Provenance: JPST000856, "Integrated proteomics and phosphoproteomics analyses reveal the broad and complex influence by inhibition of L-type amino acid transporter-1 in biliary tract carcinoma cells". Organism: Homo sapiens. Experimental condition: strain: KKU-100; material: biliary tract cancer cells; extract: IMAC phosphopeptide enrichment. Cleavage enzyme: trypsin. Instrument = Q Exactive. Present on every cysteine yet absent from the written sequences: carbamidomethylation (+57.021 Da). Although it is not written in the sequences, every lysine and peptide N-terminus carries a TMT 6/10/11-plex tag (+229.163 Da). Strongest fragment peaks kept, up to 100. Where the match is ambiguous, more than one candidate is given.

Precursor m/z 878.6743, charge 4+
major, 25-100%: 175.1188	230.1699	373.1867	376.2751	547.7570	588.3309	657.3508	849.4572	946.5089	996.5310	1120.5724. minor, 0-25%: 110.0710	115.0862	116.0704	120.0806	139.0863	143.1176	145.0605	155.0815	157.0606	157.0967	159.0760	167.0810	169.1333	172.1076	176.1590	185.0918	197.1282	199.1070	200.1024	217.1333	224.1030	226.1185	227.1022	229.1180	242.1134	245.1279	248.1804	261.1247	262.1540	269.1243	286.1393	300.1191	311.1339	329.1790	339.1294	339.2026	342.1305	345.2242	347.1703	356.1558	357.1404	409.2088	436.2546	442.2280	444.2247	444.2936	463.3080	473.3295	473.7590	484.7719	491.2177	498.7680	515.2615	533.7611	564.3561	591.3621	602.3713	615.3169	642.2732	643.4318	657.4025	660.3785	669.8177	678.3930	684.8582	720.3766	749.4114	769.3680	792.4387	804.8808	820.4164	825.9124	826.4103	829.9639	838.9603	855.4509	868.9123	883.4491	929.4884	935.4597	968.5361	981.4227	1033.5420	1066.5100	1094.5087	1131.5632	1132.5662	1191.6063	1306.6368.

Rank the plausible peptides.
  RSDS[Phospho]PEIPFQAAAGPSDGLDASSPGNSFVGLR (confidence 0.98)

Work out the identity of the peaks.
120.0806 = immonium F, 155.0815 = internal GP, 157.0967 = internal VG, 159.0760 = internal AS, 167.0810 = internal PS-H2O, 172.1076 = internal QA-CO, 175.1188 = y(1), 185.0918 = internal PS, 199.1070 = internal PE-CO, 200.1024 = internal QA, 217.1333 = internal PF-CO, 224.1030 = internal GPS-H2O, 226.1185 = internal AGP, 227.1022 = internal PE, 229.1180 = internal LD, 230.1699 = tag ion, 242.1134 = internal GPS, 245.1279 = internal PF, 269.1243 = internal PGN, 286.1393 = internal DGL, 300.1191 = internal PSD, 329.1790 = b(4)-H3PO4(2+), 345.2242 = y(3), 347.1703 = internal FQA, 356.1558 = internal SPGN, 357.1404 = internal GPSD, 373.1867 = internal PFQ, 442.2280 = b(6)-H3PO4(2+), 444.2247 = internal PFQA, 444.2936 = y(4), 473.7590 = y(9)(2+), 491.2177 = b(6)(2+), 498.7680 = b(7)-H3PO4(2+), 515.2615 = internal PFQAA, 547.7570 = b(7)(2+), 588.3309 = b(3), 591.3621 = y(5), 657.3508 = b(4)-H3PO4, 660.3785 = y(6)-H2O, 669.8177 = b(9)(2+), 678.3930 = y(6), 684.8582 = b(10)-H3PO4(2+), 720.3766 = b(11)-H3PO4(2+), 769.3680 = b(11)(2+), 792.4387 = y(7), 804.8808 = b(12)(2+), 849.4572 = y(8), 868.9123 = b(14)(2+), 883.4491 = b(6)-H3PO4, 929.4884 = y(9)-NH3, 946.5089 = y(9), 981.4227 = b(6), 996.5310 = b(7)-H3PO4, 1033.5420 = y(10), 1066.5100 = a(7), 1094.5087 = b(7), 1120.5724 = y(11), 1191.6063 = y(12), 1306.6368 = y(13)

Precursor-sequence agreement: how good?
Computed m/z 878.6728, giving +1.7 ppm error.

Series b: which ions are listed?
b3, b6, b7, b9, b11, b12 and b14.

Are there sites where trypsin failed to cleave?
1 (after R1).